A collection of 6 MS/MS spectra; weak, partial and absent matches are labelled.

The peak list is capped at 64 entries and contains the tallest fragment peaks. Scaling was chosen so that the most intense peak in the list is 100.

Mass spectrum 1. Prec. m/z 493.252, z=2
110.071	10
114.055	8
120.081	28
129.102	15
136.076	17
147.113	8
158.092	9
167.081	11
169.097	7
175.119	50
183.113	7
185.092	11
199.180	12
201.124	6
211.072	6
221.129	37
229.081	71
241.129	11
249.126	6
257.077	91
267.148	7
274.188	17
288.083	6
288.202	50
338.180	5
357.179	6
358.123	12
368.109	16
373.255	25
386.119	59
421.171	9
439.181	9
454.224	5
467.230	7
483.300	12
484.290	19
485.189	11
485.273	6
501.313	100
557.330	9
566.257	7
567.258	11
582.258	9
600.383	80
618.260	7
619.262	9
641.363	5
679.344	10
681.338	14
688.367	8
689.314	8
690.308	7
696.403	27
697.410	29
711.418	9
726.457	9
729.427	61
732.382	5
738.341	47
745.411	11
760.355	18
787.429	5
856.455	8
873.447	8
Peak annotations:
175.119 → y1
274.188 → y2
373.255 → y3
501.313 → y4
600.383 → y5
729.427 → y6
257.077 → b2
386.119 → b3
485.189 → b4
158.092 → y1-NH3
483.300 → y4-H2O
484.290 → y4-NH3
711.418 → y6-H2O
368.109 → b3-H2O
114.055 → a1
229.081 → a2
358.123 → a3
357.179 → int EVQ
Proposed peptide: (+26.02)-DDEVQVVR, good, 85%
Modifications: an acetaldehyde adduct on the N-terminus | Theoretical neutral mass: 984.4876 Da | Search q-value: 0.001 | Order not shown by the fragments: D1-D2

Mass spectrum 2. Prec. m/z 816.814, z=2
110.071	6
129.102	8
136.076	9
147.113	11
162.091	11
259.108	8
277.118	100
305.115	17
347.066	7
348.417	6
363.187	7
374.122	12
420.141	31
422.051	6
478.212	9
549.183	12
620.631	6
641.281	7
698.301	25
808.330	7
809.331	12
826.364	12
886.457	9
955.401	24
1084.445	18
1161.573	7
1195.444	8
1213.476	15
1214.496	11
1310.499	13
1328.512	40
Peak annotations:
147.113 → y1
363.187 → y3
478.212 → y4
641.281 → y5
698.301 → y6
826.364 → y7
955.401 → y8
1084.445 → y9
1213.476 → y10
1328.512 → y11
305.115 → b2
420.141 → b3
549.183 → b4
129.102 → y1-H2O
809.331 → y7-NH3
1310.499 → y11-H2O
277.118 → a2
374.122 → int DEE
136.076 → immonium Y
Proposed peptide: (+26.02)-DYDEEEQGYDSEK, good, 85%
Modifications: an acetaldehyde adduct on the N-terminus | Theoretical neutral mass: 1631.6111 Da | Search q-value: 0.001 | From protein: Serine/arginine-rich splicing factor 11 (SRSF11, Q05519) | Residues: 424-436 | Order not shown by the fragments: D1-Y2, S11-E12

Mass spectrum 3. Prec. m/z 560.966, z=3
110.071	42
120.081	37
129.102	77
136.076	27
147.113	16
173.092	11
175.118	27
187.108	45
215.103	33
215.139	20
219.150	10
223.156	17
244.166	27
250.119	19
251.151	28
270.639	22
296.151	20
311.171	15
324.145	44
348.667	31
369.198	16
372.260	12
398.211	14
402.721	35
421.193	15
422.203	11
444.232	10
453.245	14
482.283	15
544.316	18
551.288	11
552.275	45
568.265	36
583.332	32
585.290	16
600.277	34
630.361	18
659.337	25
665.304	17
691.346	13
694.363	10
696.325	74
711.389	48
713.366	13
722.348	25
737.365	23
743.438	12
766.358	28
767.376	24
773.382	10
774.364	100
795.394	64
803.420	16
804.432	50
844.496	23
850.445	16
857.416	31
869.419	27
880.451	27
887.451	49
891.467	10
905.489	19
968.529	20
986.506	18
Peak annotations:
175.118 → y1
369.198 → y3
482.283 → y4
583.332 → y5
711.389 → y6
968.529 → y9
251.151 → b2
600.277 → b5
713.366 → b6
857.416 → b8
694.363 → y6-NH3
348.667 → b6-NH3++
223.156 → a2
110.071 → immonium H
136.076 → immonium Y
Proposed peptide: HIAN(+0.98)YISGIQTIGHR, good, 95%
Modifications: deamidation on N4 | Theoretical neutral mass: 1679.8744 Da | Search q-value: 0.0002 | From protein: Splicing factor 3B subunit 3 (SF3B3, Q15393) | Residues: 985-999 | Order not shown by the fragments: H1-I2, A3-Y5, S7-G8, G13-H14

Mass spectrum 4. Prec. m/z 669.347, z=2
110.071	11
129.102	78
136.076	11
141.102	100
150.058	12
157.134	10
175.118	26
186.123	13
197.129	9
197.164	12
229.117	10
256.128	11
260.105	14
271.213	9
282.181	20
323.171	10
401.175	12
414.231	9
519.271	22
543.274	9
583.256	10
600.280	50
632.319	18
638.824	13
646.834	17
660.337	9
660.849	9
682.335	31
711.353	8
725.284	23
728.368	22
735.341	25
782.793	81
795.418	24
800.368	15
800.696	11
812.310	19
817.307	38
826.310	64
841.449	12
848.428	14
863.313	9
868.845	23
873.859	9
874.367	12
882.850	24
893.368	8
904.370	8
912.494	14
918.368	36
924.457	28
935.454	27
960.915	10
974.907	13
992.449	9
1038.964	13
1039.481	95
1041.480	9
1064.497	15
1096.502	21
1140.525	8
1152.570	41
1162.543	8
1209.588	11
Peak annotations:
175.118 → y1
519.271 → y4
682.335 → y5
795.418 → y6
924.457 → y7
1039.481 → y8
1152.570 → y9
414.231 → b3
543.274 → b4
282.181 → b2-NH3
271.213 → a2
660.337 → precursor-H2O++
136.076 → immonium Y
Proposed peptide: K(+57.02)LDELYGTWR, speculative, 20%; (+57.02)-KLDELYGTWR, speculative, 20%

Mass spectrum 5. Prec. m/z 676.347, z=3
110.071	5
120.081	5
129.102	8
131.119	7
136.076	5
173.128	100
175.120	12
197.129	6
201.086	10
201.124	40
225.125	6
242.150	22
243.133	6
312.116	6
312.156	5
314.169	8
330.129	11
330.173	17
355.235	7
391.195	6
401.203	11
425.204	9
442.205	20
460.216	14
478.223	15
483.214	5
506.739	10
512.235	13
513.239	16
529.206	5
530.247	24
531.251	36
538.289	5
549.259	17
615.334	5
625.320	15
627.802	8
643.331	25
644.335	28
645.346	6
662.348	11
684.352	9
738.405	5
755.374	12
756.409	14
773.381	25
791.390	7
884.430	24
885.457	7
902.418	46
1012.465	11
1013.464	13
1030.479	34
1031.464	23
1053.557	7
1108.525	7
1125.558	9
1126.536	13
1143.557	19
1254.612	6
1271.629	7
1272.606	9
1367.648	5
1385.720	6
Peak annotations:
175.120 → y1
391.195 → y3
460.216 → y4
531.251 → y5
644.335 → y6
773.381 → y7
902.418 → y8
1030.479 → y9
1143.557 → y10
1271.629 → y11
201.124 → b2
401.203 → b4
530.247 → b5
643.331 → b6
756.409 → b7
442.205 → y4-H2O
513.239 → y5-H2O
755.374 → y7-H2O
1012.465 → y9-H2O
1013.464 → y9-NH3
506.739 → y9-H2O++
1125.558 → y10-H2O
1126.536 → y10-NH3
1254.612 → y11-NH3
627.802 → y11-NH3++
684.352 → y12-NH3++
312.156 → b3-H2O
512.235 → b5-H2O
625.320 → b6-H2O
738.405 → b7-H2O
173.128 → a2
615.334 → a6
201.086 → int EA
225.125 → int LE-H2O
242.150 → int LQ
243.133 → int LE
314.169 → int LEA
330.129 → int EAE
355.235 → int ILQ
Proposed peptide: SLEAEILQLQEELAS(-18.01)SER, fair, 75%

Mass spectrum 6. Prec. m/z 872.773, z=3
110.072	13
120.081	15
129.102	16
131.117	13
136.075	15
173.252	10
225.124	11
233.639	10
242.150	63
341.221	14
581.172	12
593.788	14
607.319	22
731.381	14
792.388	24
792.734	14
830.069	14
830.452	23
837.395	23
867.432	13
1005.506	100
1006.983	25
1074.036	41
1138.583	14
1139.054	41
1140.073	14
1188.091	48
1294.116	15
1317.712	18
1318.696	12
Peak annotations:
731.381 → y5
830.452 → y6
792.388 → y13++
1005.506 → y17++
1074.036 → y18++
1188.091 → y20++
242.150 → b2
341.221 → b3
607.319 → b5
837.395 → b15++
225.124 → b2-NH3
110.072 → immonium H
Proposed peptide: LQVEHPVTEMITGTDLVEWQLR + a sodium ion in place of a proton (+21.982 Da) (site open), tentative, 40%

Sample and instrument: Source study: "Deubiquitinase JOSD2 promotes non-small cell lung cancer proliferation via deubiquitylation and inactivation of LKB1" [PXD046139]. The sample material stems from Homo sapiens. The sample: material: cell lysate affinity pull-down. The protein sample was treated with trypsin for digestion. Run on Q Exactive Plus, fragmented with HCD.